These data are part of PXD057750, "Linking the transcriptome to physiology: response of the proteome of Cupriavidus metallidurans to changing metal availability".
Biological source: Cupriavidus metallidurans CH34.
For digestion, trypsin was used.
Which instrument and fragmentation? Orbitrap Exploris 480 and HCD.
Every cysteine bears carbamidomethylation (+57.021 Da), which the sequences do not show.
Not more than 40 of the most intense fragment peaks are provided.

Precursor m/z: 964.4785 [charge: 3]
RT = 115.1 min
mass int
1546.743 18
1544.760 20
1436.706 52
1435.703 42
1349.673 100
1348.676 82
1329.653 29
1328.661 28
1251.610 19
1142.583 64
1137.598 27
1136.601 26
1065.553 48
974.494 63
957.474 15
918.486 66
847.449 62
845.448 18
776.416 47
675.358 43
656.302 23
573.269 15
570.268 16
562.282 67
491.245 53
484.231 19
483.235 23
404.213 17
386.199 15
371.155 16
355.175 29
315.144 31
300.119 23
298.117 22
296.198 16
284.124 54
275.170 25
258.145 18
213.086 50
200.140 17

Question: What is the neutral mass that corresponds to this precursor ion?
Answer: 2890.414 Da, the result of (m/z minus 1.00728) times 3.

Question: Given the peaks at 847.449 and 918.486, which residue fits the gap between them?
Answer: A residue mass of 71.037, that of alanine (A), matches the observed gap of 71.037.

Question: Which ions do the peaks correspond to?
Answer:
275.17 → y(2)
404.21 → y(3)
491.25 → y(4)
562.28 → y(5)
675.36 → y(6)
776.42 → y(7)
847.45 → y(8)
918.49 → y(9)
1065.55 → y(10)
1136.60 → y(11)
1251.61 → y(12)
1348.68 → y(13)
1435.70 → y(14)
200.14 → b(2)
845.45 → b(8)
974.49 → b(9)
1142.58 → b(11)
1328.66 → b(12)
258.15 → y(2)-NH3
386.20 → y(3)-H2O
1546.74 → y(15)-NH3
296.20 → b(3)-NH3
957.47 → b(9)-NH3
213.09 → int(PD)
284.12 → int(PDA)
300.12 → int(SPD)
315.14 → int(WQ)
355.18 → int(PAW)
371.16 → int(SPDA)
483.24 → int(PAWQ)
570.27 → int(PAWQS)
573.27 → int(PDAFAA)
1137.60 → y(11) iso1
1329.65 → b(12) iso1
1349.67 → y(13) iso1
1436.71 → y(14) iso1

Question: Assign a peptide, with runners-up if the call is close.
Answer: AKLEFQGAEPAWQSPDAFAATIASEQK
ID confidence: 99%
Could also be: none

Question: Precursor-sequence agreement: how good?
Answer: The calculated value is m/z 964.4785, and the resulting error is 0.0 ppm.

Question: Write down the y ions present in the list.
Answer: y2, y3, y4, y5, y6, y7, y8, y9, y10, y11, y12, y13 and y14.

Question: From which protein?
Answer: Extra-cytoplasmatic solute receptor (bug, Q1LFC4), residues 313 to 339.